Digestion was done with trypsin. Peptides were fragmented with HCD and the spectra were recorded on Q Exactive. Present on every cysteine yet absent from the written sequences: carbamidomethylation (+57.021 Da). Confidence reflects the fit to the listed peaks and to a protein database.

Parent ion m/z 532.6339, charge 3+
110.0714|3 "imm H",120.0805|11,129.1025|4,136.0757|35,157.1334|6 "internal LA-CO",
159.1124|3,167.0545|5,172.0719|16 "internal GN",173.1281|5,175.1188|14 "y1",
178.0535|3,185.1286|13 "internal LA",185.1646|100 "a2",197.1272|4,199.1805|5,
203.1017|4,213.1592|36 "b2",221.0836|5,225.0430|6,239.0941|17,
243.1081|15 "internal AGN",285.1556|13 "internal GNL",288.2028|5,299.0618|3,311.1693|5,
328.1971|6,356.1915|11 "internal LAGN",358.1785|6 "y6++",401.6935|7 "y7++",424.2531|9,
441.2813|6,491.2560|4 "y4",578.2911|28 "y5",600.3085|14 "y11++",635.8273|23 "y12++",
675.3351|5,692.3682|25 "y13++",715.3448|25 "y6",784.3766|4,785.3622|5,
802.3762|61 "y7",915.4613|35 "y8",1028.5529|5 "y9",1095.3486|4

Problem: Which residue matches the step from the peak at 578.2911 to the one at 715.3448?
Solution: Peak-to-peak difference 137.0537; matches histidine (H), residue mass 137.0589.

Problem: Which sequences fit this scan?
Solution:
1) VILAGNLLSHSTQSR (secure)

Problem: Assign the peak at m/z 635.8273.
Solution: The peak at m/z 635.8273 comes from y12++, that is, the last 12 residues (AGNLLSHSTQSR), charge 2+.

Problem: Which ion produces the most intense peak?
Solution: You are looking at a2 at m/z 185.1646, which corresponds to the first 2 residues (VI), charge 1+, minus CO.